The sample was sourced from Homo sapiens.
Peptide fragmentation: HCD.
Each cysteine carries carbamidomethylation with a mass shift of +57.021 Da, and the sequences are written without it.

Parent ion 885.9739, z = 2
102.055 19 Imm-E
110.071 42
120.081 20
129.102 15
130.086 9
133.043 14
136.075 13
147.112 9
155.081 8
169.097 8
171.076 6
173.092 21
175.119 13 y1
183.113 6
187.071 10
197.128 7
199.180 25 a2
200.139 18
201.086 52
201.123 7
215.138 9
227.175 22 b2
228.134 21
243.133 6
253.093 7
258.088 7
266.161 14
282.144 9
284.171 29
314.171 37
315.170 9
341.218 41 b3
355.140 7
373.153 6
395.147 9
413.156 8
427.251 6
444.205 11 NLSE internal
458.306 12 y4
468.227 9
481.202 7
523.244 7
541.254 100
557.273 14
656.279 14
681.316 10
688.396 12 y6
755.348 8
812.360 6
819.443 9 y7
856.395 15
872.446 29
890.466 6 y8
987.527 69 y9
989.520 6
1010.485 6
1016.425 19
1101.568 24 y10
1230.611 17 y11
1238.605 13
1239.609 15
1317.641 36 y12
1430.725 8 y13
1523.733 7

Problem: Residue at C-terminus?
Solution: Arginine (R).

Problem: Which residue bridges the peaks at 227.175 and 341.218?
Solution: Gap 114.043: asparagine (N), residue mass 114.043.

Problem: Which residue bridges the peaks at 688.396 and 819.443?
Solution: Delta = 131.047; match: methionine (M) (residue mass 131.040).

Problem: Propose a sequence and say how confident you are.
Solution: LLNLSENPAMTEGLLR - 99%

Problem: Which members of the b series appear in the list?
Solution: b2 and b3.

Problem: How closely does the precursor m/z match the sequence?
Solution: By calculation the m/z is 885.9746, which means an error of -0.7 ppm.